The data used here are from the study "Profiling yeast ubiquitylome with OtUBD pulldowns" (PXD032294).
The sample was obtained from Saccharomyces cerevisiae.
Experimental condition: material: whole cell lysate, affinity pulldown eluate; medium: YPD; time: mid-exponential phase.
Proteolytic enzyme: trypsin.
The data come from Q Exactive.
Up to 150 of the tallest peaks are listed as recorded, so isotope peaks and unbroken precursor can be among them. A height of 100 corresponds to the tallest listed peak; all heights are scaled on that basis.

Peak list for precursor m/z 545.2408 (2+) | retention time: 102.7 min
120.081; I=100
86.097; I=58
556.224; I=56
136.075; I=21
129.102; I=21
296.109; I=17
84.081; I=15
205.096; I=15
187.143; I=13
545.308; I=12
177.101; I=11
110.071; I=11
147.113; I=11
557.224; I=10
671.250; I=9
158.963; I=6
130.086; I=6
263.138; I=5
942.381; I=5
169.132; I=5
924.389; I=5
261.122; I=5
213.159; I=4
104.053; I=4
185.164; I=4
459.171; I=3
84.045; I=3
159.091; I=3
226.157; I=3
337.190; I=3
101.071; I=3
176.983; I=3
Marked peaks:
- 120.081: immonium F
- 86.097: immonium L/I
- 556.224: y4
- 136.075: immonium Y
- 129.102: y1-H2O
- 296.109: y2
- 84.081: immonium K-NH3
- 205.096: b2
- 177.101: a2
- 147.113: y1
- 557.224: y4+i
- 671.250: y5
- 130.086: y1-NH3
- 924.389: y8-H2O
- 261.122: internal PY
- 459.171: y3
First choice: FGTIDPYC[Methylthio]K (0.99)
Chemical formula: C49H72N10O14S2
Calculated mass: 1088.4671 Da
Precursor mass error: -0.0 ppm
Explained intensity: 80%
Observed mass: 1088.467 Da
Residues whose order the peaks leave open: F1-G2, T3-I4